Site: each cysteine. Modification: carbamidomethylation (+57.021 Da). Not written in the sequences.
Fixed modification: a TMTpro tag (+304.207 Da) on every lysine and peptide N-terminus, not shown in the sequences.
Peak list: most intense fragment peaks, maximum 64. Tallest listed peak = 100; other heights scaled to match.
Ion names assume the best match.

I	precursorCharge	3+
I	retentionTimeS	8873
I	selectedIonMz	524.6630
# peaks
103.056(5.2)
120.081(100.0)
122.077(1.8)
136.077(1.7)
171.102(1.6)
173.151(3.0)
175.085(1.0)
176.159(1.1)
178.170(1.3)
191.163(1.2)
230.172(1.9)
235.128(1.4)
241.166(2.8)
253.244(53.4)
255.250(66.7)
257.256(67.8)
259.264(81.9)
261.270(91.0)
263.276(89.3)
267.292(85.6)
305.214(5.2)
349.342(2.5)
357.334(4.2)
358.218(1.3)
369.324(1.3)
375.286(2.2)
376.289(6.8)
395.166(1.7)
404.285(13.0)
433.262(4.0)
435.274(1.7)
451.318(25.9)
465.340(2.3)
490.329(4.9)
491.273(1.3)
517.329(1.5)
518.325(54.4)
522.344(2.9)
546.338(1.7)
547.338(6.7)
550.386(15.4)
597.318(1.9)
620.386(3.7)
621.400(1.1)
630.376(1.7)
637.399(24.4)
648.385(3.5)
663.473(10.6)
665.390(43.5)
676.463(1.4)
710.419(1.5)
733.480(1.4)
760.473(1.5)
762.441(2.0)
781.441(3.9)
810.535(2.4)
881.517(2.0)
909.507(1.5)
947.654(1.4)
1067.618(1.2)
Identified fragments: y1 = 451.318 | y2 = 550.386 | y3 = 663.473 | y4 = 810.535 | b1 = 404.285 | b2 = 518.325 | b3 = 665.390 | b4 = 762.441 | b5 = 909.507 | a1 = 376.289 | a2 = 490.329 | a3 = 637.399 | a5 = 881.517 | imm. F = 120.081 | cleaved tag = 305.214
Proposed sequence: VNFPFLVK
ID confidence: near certain, 99%
PTMs: only the fixed ones | Error: -3.9 ppm | Share of listed intensity explained: 34% | Bonds covered: 7 of 7 | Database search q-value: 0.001 | Measured neutral mass: 1570.967 Da | Specificity: one end was not made by the enzyme

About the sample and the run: Biological source: Cricetulus griseus. The protein sample was treated with trypsin for digestion. Mass spectrometer: timsTOF Pro.